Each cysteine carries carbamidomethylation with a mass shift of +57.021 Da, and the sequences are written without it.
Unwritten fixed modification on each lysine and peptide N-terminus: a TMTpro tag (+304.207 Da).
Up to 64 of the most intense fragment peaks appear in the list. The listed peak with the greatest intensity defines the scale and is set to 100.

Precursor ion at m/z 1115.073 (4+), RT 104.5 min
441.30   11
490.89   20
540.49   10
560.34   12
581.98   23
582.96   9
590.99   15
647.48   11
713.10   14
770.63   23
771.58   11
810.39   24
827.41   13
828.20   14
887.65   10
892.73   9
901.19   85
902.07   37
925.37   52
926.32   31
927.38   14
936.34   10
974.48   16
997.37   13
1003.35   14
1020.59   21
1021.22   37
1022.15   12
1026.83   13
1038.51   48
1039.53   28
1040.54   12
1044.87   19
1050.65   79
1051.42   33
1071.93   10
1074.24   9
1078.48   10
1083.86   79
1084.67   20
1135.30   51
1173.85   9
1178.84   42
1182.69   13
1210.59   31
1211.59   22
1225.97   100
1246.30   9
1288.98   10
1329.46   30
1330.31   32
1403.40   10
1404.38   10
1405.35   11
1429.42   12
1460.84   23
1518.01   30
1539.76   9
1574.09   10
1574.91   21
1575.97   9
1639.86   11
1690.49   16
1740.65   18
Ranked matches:
1) AALPSHVVTMLDNFPTNLHPMSQLSAAVTALN(deam)SESNFAR, fairly high
2) AALPSHVVTMLDNFPTNLHPMSQLSAAVTALNSESN(deam)FAR, very low
Formula: C189[13C]7H311N51[15N]2O61S2 | Calculated mass: 4456.2480 Da | Protein: Citrate synthase, mitochondrial (CS, O75390) | Organism: Homo sapiens | Neutral mass: 4456.263 Da
Matched peaks for the leading candidate: 810.39 y7, 925.37 y8, 1038.51 y9, 1210.59 y11, 1329.46 y25(2+), 1574.09 y29(2+), 560.34 b3, 441.30 b6(2+), 490.89 b7(2+), 540.49 b8(2+), 590.99 b9(2+), 713.10 b11(2+), 770.63 b12(2+), 827.41 b13(2+), 901.19 b14(2+), 936.34 b23(3+), 1026.83 b26(3+), 1574.91 b27(2+), 1050.65 b27(3+), 1288.98 b34(3+), 1539.76 b12 or b26(2+), 926.32 y8 M+1, 1039.53 y9 M+1, 1211.59 y11 M+1

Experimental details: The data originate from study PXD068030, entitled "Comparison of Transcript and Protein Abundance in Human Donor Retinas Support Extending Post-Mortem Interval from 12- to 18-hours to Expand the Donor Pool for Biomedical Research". In terms of species, the sample is from Homo sapiens. Recorded for this sample: material: retina (macular punch inferior to fovea); mixed in multiplex: post-mortem interval 12 h and 18 h, 7 donors; fraction: high pH fraction 35% acetonitrile. The protease used was trypsin. Instrument: Orbitrap Eclipse (fragmentation by CID). The fragment scans are low resolution (about ±0.5 m/z).